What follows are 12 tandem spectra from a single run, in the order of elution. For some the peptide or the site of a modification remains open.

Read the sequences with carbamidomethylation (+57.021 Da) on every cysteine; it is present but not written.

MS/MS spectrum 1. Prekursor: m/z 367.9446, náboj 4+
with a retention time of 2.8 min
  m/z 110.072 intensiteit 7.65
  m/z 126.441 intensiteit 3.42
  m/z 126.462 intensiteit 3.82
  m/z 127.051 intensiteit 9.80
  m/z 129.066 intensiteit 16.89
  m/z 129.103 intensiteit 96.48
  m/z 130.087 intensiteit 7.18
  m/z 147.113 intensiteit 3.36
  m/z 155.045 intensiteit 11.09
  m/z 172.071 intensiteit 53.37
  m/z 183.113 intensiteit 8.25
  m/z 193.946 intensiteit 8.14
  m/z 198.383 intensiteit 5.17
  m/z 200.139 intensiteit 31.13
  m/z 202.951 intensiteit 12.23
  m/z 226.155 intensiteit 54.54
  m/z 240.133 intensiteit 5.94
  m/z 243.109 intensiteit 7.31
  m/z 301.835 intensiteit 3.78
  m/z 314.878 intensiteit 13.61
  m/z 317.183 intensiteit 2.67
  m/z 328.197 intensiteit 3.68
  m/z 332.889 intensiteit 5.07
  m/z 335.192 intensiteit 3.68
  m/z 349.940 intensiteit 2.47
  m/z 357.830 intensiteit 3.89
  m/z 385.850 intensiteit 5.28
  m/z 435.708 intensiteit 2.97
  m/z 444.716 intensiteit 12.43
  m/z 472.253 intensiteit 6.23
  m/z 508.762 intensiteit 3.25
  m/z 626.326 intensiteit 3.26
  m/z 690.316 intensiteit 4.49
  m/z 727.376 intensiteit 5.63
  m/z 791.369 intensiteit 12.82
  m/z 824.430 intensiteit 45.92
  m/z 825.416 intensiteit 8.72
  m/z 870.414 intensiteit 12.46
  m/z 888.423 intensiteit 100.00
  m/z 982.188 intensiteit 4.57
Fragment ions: 110.072 is immonium H, 129.066 is b2, 129.103 is y1-H2O, 130.087 is y1-NH3, 147.113 is y1, 243.109 is b3, 317.183 is y3-H2O, 335.192 is y3, 435.708 is y8-H2O(2+), 444.716 is y8(2+), 472.253 is y4, 508.762 is y9(2+), 626.326 is y6-CH4SO, 690.316 is y6, 727.376 is y7-CH4SO, 791.369 is y7, 824.430 is y8-CH4SO, 870.414 is y8-H2O, 888.423 is y8
Proposed peptide: AGNIPKPTAM[Oxidation]HSTK (99%)
Modifications: oxidation on M10
Bonds covered: 9 of 13

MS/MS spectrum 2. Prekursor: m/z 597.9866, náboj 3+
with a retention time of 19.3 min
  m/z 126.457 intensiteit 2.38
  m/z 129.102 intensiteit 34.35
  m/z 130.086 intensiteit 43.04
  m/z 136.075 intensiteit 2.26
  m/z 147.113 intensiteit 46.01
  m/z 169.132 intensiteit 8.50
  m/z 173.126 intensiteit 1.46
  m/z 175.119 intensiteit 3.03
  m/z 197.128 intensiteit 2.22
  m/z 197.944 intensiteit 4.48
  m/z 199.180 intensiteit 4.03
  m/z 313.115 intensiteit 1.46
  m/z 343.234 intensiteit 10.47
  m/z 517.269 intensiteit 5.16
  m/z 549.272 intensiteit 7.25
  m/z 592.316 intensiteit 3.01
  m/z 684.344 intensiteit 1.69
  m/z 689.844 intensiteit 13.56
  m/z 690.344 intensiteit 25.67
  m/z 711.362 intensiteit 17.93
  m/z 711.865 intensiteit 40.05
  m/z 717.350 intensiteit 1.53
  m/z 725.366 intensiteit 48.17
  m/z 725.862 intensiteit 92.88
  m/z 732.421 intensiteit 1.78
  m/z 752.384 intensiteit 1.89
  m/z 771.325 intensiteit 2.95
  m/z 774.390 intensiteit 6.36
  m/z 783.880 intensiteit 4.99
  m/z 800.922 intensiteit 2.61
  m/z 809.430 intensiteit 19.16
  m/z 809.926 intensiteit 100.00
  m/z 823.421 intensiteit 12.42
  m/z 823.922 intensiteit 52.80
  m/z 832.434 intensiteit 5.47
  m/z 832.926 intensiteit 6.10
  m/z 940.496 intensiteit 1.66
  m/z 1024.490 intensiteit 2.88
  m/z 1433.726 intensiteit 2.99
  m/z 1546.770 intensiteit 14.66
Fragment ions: 129.102 is y1-H2O, 130.086 is y1-NH3, 147.113 is y1, 313.115 is b3, 343.234 is y3, 592.316 is precursor-NH3(3+), 689.844 is b13(2+), 725.366 is b14(2+), 823.421 is b16(2+), 1024.490 is b9, 1546.770 is b15
Proposed peptide: [Gln->pyro-Glu]-QNSTNSRPRPSLGAPVK (90%)
Modifications: cyclisation to pyroglutamate on the N-terminus
Bonds covered: 6 of 16

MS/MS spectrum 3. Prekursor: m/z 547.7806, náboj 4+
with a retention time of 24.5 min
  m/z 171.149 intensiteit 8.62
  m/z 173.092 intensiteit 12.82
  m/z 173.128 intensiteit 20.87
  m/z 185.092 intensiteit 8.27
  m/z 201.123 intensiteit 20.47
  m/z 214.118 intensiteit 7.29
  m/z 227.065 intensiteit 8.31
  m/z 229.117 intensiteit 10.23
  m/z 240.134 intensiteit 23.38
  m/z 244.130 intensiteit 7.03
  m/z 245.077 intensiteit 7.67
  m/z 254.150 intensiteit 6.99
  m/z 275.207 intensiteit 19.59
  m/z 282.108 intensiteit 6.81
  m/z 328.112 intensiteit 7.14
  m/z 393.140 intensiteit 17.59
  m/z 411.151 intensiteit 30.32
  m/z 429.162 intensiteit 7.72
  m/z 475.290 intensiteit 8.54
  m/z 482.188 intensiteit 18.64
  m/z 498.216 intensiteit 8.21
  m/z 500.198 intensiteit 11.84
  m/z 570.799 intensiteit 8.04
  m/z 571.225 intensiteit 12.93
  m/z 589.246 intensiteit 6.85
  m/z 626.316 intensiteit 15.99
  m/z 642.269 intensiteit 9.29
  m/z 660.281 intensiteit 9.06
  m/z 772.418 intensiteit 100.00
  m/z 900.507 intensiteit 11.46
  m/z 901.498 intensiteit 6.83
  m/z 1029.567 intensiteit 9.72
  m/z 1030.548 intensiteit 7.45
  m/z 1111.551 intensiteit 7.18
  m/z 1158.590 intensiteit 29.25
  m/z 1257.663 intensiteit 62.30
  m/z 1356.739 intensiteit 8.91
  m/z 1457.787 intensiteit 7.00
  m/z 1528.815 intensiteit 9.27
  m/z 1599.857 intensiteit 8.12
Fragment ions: 173.092 is TA internal, 173.128 is TV-CO internal, 201.123 is TV internal, 214.118 is AAA internal, 227.065 is b2-H2O, 229.117 is VE internal, 244.130 is TAA internal, 245.077 is b2, 275.207 is y2, 328.112 is b3-H2O, 429.162 is b4-H2O, 475.290 is y4, 498.216 is PAEAE internal, 500.198 is b5-H2O, 570.799 is y10-H2O(2+), 571.225 is b6-H2O, 589.246 is b6, 626.316 is PAEAEK internal, 642.269 is b7-H2O, 660.281 is b7, 772.418 is y7, 900.507 is y8, 1029.567 is y9, 1158.590 is y10, 1257.663 is y11, 1356.739 is y12, 1457.787 is y13, 1528.815 is y14, 1599.857 is y15
Proposed peptide: EDTTAAAATVVEEKPAEAEKK (99%)
Modifications: none
Bonds covered: 12 of 20

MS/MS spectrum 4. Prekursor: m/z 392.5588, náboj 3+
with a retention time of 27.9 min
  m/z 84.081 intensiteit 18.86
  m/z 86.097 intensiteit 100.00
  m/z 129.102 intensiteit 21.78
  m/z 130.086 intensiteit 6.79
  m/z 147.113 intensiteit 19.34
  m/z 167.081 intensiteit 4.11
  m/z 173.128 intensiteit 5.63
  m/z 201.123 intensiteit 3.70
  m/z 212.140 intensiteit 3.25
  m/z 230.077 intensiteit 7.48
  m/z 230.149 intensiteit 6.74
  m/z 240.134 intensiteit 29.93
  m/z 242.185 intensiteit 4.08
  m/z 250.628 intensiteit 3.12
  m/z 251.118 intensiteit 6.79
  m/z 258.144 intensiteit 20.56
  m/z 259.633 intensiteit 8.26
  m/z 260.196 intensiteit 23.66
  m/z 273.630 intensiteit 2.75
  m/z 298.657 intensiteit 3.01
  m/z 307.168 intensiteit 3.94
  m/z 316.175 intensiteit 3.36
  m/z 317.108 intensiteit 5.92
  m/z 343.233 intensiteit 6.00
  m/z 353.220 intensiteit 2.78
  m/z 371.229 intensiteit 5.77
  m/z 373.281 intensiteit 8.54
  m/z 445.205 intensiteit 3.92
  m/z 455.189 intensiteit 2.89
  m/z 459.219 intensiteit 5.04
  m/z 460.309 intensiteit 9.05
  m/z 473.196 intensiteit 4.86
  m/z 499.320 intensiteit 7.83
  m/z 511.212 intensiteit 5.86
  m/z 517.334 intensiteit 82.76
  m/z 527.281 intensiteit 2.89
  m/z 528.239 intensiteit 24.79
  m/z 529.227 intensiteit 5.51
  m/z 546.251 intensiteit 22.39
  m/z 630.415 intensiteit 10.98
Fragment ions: 84.081 is immonium K-NH3, 86.097 is immonium L/I, 129.102 is y1-H2O, 130.086 is y1-NH3, 147.113 is y1, 173.128 is SL-CO internal, 201.123 is SL internal, 212.140 is b2-H2O, 230.077 is ND internal, 230.149 is b2, 240.134 is SLG-H2O internal, 242.185 is y2-H2O, 258.144 is SLG internal, 260.196 is y2, 273.630 is b5(2+), 316.175 is y9(3+), 317.108 is NDS internal, 371.229 is LGSL internal, 373.281 is y3, 445.205 is KNDS internal, 459.219 is b4, 460.309 is y4, 499.320 is y5-H2O, 517.334 is y5, 528.239 is b5-H2O, 529.227 is b5-NH3, 546.251 is b5, 630.415 is y6
Proposed peptide: TKNDSLGSLLK (99%)
Modifications: none
Bonds covered: 8 of 10

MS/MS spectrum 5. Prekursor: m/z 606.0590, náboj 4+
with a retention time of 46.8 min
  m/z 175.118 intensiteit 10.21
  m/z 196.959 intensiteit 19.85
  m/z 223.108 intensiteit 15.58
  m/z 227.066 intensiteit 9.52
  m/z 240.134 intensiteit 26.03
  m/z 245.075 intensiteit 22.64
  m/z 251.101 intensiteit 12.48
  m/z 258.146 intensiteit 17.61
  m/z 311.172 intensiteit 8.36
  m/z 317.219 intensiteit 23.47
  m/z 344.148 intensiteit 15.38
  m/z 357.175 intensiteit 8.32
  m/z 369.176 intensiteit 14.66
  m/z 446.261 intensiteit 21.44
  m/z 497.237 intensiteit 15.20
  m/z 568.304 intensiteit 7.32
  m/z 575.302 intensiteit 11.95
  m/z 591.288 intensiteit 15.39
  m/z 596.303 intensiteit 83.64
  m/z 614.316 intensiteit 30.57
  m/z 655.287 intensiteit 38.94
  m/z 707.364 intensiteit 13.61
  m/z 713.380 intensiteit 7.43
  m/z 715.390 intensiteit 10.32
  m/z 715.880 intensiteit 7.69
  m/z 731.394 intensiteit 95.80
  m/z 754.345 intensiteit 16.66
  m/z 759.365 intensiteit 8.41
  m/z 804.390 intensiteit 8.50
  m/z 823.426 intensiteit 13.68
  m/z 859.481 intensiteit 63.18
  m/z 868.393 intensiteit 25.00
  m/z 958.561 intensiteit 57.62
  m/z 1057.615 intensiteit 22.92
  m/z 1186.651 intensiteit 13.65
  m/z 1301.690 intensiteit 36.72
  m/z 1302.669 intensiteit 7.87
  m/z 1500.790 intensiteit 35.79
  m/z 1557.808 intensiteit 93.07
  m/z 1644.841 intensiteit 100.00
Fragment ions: 223.108 is YS-CO internal, 227.066 is DE-H2O internal, 240.134 is b2-H2O, 245.075 is DE internal, 251.101 is YS internal, 258.146 is b2, 317.219 is y3, 357.175 is EAGV internal, 369.176 is b3-H2O, 446.261 is y4, 497.237 is b5-H2O, 575.302 is y5, 596.303 is b6-H2O, 614.316 is b6, 713.380 is y7-H2O, 715.390 is y13(2+), 731.394 is y7, 759.365 is b7-H2O, 859.481 is y8, 958.561 is y9, 1057.615 is y10, 1186.651 is y11, 1301.690 is y12, 1500.790 is y14, 1557.808 is y15, 1644.841 is y16
Proposed peptide: EKEAGVYSGAQDEVVKGVEEGLK (99%)
Modifications: none
Bonds covered: 15 of 22

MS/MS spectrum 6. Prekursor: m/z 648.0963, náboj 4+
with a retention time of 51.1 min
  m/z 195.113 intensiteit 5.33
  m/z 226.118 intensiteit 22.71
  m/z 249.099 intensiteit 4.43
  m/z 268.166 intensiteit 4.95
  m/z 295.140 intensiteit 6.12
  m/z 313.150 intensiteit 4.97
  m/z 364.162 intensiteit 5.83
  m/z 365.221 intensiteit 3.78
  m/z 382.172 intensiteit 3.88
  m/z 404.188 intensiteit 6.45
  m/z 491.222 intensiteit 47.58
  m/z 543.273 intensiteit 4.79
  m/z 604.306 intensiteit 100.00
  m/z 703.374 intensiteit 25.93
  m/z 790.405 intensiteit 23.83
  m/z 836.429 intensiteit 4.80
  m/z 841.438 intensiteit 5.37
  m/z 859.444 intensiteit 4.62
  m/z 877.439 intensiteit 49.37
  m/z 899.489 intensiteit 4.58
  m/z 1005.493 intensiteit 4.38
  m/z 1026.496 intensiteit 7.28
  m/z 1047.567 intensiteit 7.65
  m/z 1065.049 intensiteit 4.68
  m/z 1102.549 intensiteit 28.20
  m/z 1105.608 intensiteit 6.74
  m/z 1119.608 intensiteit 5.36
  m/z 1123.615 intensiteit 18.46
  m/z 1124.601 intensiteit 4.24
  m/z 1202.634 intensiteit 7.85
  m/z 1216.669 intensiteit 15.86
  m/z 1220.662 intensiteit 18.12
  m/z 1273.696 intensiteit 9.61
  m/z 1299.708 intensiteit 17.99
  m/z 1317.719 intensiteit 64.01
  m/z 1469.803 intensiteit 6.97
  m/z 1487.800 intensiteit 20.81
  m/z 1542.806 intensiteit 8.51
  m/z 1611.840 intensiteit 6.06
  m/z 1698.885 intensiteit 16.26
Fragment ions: 195.113 is PP internal, 226.118 is PQ internal, 268.166 is b3, 295.140 is PQS-H2O internal, 313.150 is PQS internal, 365.221 is b4, 404.188 is y3, 491.222 is y4, 604.306 is y5, 703.374 is y6, 790.405 is y7, 877.439 is y8, 1005.493 is y9, 1102.549 is y10, 1273.696 is b13, 1469.803 is b15-H2O
Proposed peptide: LGPPPPSSSRPSLLTPQSSVISNDR (90%)
Modifications: none
Bonds covered: 11 of 24

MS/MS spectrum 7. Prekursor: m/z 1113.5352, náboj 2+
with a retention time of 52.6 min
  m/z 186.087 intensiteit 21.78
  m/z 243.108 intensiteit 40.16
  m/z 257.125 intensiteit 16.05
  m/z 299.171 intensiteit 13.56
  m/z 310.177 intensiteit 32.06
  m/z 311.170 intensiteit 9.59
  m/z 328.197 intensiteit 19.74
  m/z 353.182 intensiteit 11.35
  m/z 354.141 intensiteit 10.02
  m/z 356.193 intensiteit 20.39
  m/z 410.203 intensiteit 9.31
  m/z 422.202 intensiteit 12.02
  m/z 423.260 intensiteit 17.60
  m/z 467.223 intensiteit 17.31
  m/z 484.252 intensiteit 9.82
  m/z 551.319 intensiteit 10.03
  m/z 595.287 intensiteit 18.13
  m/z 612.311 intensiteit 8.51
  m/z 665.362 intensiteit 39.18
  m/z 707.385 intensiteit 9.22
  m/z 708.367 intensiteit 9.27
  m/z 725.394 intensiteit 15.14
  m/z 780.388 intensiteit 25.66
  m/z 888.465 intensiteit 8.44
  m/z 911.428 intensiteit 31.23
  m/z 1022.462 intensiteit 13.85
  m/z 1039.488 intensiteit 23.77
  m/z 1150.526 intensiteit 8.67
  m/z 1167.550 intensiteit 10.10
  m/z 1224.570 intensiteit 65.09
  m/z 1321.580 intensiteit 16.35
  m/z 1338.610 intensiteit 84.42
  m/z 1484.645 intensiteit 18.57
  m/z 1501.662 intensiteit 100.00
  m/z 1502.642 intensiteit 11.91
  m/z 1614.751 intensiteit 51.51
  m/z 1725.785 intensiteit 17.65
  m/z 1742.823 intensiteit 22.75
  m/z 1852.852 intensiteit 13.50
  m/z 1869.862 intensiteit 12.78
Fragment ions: 186.087 is b2, 243.108 is b3, 257.125 is QQ internal, 299.171 is QGI internal, 310.177 is y2, 328.197 is a4, 356.193 is b4, 423.260 is y3, 467.223 is b5-NH3, 484.252 is b5, 551.319 is y4, 595.287 is b6-NH3, 612.311 is b6, 665.362 is y5, 707.385 is b7-H2O, 708.367 is b7-NH3, 725.394 is b7, 780.388 is y6, 888.465 is b8, 911.428 is y7, 1022.462 is y8-NH3, 1039.488 is y8, 1150.526 is y9-NH3, 1167.550 is y9, 1224.570 is y10, 1321.580 is y11-NH3, 1338.610 is y11, 1484.645 is y12-NH3, 1501.662 is y12, 1614.751 is y13, 1725.785 is y14-NH3, 1742.823 is y14, 1852.852 is y15-H2O
Proposed peptide: GQGIQQLYNGQQMDNQLYK (99%)
Modifications: none
Bonds covered: 16 of 18

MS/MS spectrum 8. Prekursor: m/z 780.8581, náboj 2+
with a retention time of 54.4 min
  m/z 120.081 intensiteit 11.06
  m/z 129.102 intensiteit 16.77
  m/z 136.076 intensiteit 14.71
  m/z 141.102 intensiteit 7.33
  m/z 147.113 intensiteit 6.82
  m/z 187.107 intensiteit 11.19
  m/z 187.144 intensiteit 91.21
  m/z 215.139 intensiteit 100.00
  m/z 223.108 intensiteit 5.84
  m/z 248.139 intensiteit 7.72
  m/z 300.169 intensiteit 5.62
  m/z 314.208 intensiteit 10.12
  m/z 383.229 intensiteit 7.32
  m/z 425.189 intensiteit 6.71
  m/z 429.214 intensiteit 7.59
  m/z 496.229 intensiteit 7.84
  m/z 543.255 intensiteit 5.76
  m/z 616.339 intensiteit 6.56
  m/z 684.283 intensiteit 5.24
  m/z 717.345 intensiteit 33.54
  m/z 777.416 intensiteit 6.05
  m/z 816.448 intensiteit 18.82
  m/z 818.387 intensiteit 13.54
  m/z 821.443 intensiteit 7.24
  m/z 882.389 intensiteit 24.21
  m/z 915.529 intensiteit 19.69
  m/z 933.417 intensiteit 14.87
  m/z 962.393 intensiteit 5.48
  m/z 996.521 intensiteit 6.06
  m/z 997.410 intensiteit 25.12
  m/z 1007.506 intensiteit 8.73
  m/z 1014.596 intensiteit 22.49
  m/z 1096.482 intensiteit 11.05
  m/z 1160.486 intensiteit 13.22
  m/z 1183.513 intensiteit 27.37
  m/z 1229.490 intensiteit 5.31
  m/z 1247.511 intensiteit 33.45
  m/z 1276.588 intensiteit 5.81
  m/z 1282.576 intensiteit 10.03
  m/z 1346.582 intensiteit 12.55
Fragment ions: 129.102 is y1-H2O, 136.076 is immonium Y, 147.113 is y1, 187.107 is VS internal, 187.144 is a2, 215.139 is b2, 314.208 is b3, 383.229 is b4-H2O, 425.189 is y3, 496.229 is y4, 684.283 is y6, 717.345 is y7-CH4SO, 818.387 is y8-CH4SO, 882.389 is y8, 933.417 is y9-CH4SO, 997.410 is y9, 1096.482 is y10-CH4SO, 1160.486 is y10, 1183.513 is y11-CH4SO, 1229.490 is y11-H2O, 1247.511 is y11, 1282.576 is y12-CH4SO, 1346.582 is y12
Proposed peptide: TLVSYDTPGMAMM[Oxidation]K (55%); alternatively TLVSYDTPGMAM[Oxidation]MK (45%)

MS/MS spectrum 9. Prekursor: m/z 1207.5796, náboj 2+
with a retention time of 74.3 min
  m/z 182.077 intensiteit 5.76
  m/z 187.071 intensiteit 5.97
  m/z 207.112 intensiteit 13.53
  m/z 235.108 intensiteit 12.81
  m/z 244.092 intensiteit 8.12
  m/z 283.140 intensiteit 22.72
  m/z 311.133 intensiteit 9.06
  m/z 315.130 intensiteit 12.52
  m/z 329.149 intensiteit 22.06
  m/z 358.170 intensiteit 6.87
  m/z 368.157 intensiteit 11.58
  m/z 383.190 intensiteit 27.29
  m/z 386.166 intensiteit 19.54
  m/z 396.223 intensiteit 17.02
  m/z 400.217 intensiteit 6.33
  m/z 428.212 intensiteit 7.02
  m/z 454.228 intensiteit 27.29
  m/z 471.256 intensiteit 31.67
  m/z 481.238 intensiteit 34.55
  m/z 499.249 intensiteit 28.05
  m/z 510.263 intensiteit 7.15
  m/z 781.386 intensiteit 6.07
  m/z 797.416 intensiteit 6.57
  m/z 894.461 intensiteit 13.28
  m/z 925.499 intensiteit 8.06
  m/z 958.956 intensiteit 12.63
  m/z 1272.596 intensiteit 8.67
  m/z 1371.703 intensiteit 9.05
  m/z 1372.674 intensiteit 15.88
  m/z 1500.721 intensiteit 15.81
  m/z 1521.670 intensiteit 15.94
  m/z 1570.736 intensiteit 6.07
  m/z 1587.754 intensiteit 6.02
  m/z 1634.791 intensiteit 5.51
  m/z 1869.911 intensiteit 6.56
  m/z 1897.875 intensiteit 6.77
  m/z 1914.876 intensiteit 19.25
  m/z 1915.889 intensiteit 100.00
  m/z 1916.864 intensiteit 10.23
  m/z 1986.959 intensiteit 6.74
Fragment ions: 244.092 is GEG internal, 283.140 is PGQ internal, 315.130 is GEGA internal, 329.149 is y2, 396.223 is PGQI internal, 400.217 is a5, 428.212 is b5, 471.256 is a6, 481.238 is b6-H2O, 499.249 is b6, 510.263 is PGQIN internal, 781.386 is b9, 894.461 is b10, 1869.911 is b19, 1897.875 is y17-H2O, 1915.889 is y17, 1986.959 is y18
Proposed peptide: LGEGAAPGQINSSLKDTMVESFY (90%)
Modifications: none
Bonds covered: 6 of 22

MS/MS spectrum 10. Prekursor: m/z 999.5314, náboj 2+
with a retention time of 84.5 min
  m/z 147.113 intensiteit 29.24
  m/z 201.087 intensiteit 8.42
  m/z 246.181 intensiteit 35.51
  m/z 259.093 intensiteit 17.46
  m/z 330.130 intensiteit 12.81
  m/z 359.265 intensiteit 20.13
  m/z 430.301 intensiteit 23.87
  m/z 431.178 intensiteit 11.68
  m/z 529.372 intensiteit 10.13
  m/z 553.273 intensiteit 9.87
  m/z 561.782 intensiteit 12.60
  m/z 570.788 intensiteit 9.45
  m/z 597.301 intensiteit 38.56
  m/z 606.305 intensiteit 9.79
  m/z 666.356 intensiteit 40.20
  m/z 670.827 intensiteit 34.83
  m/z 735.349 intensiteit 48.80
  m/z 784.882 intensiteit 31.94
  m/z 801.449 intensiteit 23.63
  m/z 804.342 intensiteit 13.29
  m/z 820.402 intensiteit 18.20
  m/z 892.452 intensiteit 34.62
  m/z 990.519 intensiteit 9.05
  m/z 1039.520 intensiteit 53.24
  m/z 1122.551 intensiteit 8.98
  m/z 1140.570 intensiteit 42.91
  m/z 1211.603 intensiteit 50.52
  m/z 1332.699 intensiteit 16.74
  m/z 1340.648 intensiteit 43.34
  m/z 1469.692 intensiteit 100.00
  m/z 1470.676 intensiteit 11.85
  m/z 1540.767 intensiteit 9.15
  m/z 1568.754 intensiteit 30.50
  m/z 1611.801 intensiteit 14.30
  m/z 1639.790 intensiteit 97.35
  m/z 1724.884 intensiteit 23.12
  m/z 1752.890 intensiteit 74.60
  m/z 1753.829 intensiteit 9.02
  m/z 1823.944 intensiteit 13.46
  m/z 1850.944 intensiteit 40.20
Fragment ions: 147.113 is y1, 201.087 is AE internal, 246.181 is y2, 259.093 is EE internal, 330.130 is AEE internal, 359.265 is y3, 430.301 is y4, 431.178 is TAEE internal, 529.372 is y5, 553.273 is b5, 561.782 is b10-H2O(2+), 570.788 is b10(2+), 597.301 is b11-H2O(2+), 606.305 is b11(2+), 666.356 is b6, 670.827 is b12(2+), 735.349 is b13(2+), 784.882 is b14(2+), 801.449 is y14(2+), 820.402 is b15(2+), 892.452 is b8, 990.519 is precursor-H2O(2+), 1039.520 is b9, 1122.551 is b10-H2O, 1140.570 is b10, 1211.603 is b11, 1332.699 is y12, 1340.648 is b12, 1469.692 is b13, 1540.767 is a14, 1568.754 is b14, 1611.801 is a15, 1639.790 is b15, 1724.884 is a16, 1752.890 is b16
Proposed peptide: [Gln->pyro-Glu]-QLGDRLPEFTAEEVALVK (99%)
Modifications: cyclisation to pyroglutamate on the N-terminus
Bonds covered: 13 of 17

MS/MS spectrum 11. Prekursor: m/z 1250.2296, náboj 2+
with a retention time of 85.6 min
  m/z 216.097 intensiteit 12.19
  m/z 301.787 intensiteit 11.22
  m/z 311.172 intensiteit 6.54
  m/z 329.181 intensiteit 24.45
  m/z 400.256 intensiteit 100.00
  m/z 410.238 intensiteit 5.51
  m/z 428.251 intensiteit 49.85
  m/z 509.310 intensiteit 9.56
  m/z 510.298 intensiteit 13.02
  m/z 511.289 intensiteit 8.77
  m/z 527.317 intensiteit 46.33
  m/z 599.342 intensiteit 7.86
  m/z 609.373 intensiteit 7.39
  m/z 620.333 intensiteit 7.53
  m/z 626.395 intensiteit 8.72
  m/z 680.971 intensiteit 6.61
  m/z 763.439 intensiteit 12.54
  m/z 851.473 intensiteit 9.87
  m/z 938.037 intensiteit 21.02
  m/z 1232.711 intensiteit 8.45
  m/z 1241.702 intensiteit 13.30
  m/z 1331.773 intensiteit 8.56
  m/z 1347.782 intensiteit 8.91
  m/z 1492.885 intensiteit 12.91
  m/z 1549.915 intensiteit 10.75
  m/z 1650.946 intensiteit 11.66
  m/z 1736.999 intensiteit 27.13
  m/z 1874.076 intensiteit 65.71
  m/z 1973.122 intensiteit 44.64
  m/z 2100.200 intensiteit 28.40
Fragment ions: 216.097 is b2, 311.172 is b3-H2O, 329.181 is b3, 400.256 is y4, 410.238 is b4-H2O, 428.251 is b4, 509.310 is b5-H2O, 510.298 is b5-NH3, 511.289 is y5-NH3, 527.317 is b5, 599.342 is y6, 626.395 is b6, 763.439 is b7, 1241.702 is precursor-NH3(2+), 1331.773 is b13, 1736.999 is y17, 1874.076 is y18, 1973.122 is y19, 2100.200 is b20
Proposed peptide: NTIVVVHSTGPIILETILAQPGVK (90%)
Modifications: none
Bonds covered: 9 of 23

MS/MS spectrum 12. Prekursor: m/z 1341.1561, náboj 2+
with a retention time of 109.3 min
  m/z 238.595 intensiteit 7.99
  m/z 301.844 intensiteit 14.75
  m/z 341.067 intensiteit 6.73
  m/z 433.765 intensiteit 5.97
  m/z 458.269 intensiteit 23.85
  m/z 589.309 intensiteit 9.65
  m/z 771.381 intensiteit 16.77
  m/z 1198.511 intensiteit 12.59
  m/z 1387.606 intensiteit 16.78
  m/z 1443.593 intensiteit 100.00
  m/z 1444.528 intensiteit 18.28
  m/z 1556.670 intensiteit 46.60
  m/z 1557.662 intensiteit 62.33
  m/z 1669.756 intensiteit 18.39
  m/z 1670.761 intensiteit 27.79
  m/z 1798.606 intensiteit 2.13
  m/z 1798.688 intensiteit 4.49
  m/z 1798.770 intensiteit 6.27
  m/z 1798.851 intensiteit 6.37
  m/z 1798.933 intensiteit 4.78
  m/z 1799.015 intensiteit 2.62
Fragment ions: 458.269 is y4, 589.309 is y5, 771.381 is b8, 1198.511 is y10, 1443.593 is y13, 1556.670 is y14, 1557.662 is y14 iso1, 1669.756 is y15, 1670.761 is y15 iso1
Proposed peptide: ATEVALDAIQILGGMGYMEEMPVSR (90%)
Modifications: none
Bonds covered: 7 of 24

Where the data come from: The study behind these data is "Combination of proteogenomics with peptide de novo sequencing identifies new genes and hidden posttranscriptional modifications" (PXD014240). Source species: Sordaria macrospora. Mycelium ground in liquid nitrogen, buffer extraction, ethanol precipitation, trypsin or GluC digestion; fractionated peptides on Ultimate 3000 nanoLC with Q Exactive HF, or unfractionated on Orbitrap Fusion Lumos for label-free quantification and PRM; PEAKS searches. Experimental condition: strain: R19027 (wild type); genotype: wild type; genome: PRJNA391581; material: mycelium; time: 7 days; medium: BMM liquid medium; method: trypsin digestion, pH 8. Digestion protease: trypsin.